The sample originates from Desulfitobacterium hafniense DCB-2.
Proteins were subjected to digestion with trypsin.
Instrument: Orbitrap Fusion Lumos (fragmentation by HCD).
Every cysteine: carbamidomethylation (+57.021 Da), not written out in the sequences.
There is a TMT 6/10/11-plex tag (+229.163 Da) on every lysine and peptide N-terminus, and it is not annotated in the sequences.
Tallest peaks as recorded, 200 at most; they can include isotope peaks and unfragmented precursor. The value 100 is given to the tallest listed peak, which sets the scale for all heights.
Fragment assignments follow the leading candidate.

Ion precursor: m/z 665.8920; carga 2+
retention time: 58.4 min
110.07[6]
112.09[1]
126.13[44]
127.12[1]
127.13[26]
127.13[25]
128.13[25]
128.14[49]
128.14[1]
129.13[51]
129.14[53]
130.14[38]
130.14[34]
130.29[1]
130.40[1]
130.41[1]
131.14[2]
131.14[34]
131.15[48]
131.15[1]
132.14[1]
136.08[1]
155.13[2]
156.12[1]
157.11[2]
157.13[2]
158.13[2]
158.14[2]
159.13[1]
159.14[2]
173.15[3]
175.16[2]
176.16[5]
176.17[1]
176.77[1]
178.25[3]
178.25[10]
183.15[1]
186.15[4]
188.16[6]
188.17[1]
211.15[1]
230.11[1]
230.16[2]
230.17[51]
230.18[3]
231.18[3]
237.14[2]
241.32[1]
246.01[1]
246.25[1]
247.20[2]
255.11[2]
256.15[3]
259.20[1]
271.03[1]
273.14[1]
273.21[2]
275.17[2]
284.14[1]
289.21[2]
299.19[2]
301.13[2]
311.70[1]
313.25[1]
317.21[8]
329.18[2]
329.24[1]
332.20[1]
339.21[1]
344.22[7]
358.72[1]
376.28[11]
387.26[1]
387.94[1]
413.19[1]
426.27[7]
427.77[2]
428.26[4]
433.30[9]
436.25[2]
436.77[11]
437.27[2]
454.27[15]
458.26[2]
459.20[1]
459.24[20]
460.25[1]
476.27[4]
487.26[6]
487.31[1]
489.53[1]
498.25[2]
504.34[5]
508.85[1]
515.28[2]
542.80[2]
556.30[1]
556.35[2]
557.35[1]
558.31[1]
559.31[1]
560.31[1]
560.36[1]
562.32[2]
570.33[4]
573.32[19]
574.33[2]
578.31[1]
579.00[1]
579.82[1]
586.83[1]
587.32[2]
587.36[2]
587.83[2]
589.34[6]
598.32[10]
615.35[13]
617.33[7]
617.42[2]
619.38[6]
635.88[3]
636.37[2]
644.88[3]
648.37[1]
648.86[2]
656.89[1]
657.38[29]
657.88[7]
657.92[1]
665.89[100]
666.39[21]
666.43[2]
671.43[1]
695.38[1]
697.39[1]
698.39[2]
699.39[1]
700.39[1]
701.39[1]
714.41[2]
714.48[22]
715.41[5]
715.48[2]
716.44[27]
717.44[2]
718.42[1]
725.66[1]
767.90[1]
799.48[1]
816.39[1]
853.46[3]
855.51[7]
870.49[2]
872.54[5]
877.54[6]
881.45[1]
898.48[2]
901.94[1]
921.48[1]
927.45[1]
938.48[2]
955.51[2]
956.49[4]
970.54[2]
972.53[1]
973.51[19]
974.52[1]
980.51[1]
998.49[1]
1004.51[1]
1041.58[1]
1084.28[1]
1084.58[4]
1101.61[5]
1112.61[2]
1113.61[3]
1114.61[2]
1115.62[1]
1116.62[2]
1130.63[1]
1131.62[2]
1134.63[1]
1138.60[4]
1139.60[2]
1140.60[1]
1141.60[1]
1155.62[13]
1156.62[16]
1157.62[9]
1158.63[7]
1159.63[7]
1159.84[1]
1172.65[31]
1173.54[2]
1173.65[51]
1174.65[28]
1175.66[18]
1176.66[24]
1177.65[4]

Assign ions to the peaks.
112.09: imm R-NH3
126.13: reporter
127.12: reporter
127.13: reporter
127.13: reporter
128.13: reporter
128.14: reporter
128.14: reporter
129.13: reporter
129.14: reporter
130.14: reporter
130.14: reporter
131.14: reporter
131.14: reporter
131.15: reporter
131.15: reporter
132.14: reporter iso1
230.17: whole tag
231.18: whole tag iso1
344.22: b1
358.72: y4++
376.28: y1
428.26: y5-NH3++
433.30: y2
436.77: y5++
437.27: y5++ iso1
459.24: b2
460.25: b2 iso1
587.36: a3
598.32: b3-NH3
615.35: b3
619.38: y3
656.89: precursor-H2O++
657.38: precursor-NH3++
657.88: precursor-NH3++ iso1
665.89: precursor++
666.39: precursor++ iso1
695.38: b4-NH3
716.44: y4
717.44: y4 iso1
855.51: y5-NH3
870.49: a5
872.54: y5
881.45: b5-NH3
898.48: b5
938.48: b6-NH3
955.51: b6
970.54: y6-NH3

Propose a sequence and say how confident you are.
NDRPWGK
ID confidence: very strong

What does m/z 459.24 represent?
The peak at m/z 459.24 belongs to b2, i.e. the first 2 residues (ND), charge 1+.

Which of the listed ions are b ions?
b1, b2, b3, b5 and b6.

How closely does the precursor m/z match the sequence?
The mass error is +10.2 ppm, as the calculated m/z is 665.8852.

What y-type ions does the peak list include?
y1, y2, y3, y4 and y5.